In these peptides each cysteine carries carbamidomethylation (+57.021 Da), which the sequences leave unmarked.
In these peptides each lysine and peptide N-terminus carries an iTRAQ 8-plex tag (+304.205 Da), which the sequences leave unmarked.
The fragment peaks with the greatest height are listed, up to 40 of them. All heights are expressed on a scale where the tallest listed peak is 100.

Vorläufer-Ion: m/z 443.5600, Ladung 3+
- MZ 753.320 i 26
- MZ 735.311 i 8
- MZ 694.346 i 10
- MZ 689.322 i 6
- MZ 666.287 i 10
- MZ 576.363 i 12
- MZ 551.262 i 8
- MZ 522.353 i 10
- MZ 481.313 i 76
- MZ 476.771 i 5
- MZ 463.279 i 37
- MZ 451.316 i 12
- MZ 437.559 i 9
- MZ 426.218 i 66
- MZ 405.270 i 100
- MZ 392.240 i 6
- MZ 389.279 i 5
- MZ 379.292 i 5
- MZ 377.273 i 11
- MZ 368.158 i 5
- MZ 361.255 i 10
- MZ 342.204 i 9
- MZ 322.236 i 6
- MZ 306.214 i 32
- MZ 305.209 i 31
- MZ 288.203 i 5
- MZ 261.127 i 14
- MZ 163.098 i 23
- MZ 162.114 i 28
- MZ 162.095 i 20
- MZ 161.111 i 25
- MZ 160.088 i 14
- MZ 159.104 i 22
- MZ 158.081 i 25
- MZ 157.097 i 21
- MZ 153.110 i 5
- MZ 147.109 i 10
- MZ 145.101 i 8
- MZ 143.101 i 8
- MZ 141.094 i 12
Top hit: SALSDTM(ox)QR
Probability correct: 90%
Mods: oxidation on M7
Calculated monoisotopic mass: 1327.6709 Da
Precursor error: -9.5 ppm
Bonds covered: 5 of 8
From protein: Derlin (PTTT1_LOCUS1597, A0A8J9SD58)
Position in protein: 88-96
Species: Phaeodactylum tricornutum
Order taken from the database: T6-R9
Marked peaks:
whole tag: 305.209
y6-H2O++: 368.158
b1: 392.240
precursor-H2O+++: 437.559
b2: 463.279
y4: 551.262
b3: 576.363
y5: 666.287
y6-CH4SO: 689.322
y6-H2O: 735.311
y6: 753.320

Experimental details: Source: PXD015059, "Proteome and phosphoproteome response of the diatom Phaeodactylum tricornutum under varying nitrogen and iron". Sample species: Phaeodactylum tricornutum. Recorded for this sample: material: cells. Digestion: trypsin. Spectrometer: LTQ Orbitrap Velos.